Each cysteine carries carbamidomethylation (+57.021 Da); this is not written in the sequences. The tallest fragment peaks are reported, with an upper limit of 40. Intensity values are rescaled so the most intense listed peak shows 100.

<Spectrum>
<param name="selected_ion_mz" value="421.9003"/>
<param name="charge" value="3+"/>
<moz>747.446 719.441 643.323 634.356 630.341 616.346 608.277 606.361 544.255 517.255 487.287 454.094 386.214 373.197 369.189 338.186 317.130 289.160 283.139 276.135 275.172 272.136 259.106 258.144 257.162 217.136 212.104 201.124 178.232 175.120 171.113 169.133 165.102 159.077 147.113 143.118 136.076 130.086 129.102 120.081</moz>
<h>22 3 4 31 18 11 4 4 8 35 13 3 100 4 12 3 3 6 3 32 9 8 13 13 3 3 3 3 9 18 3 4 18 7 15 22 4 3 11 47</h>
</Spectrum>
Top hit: KGSTLFLMPNR
Assignment confidence: confident
Not ruled out: none in contention
Calculated monoisotopic mass: 1262.6805 Da | Precursor mass error: -1.2 ppm | Cleavages seen: 6 of 10 | Taxon: Trichoplusia ni | Order not shown by the fragments: K1-L5
Ions assigned:
  120.081 imm(F)
  175.120 y1
  212.104 int(PN)
  272.136 y2-NH3
  289.160 y2
  369.189 y3-NH3
  386.214 y3
  487.287 b5
  517.255 y4
  606.361 a6
  616.346 b6-H2O
  630.341 y5
  634.356 b6
  719.441 a7
  747.446 b7

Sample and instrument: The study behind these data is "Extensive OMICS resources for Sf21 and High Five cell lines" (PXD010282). The study covers Spodoptera frugiperda and Trichoplusia ni. Sample conditions: strain: High Five; material: cells; extract: tryptic peptides, high pH reversed-phase prefractionated; method: MaxQuant Andromeda peak list, HCD FTMS. Digested with trypsin. Processing: isotope clusters collapsed and converted to charge 1; other peaks left as measured.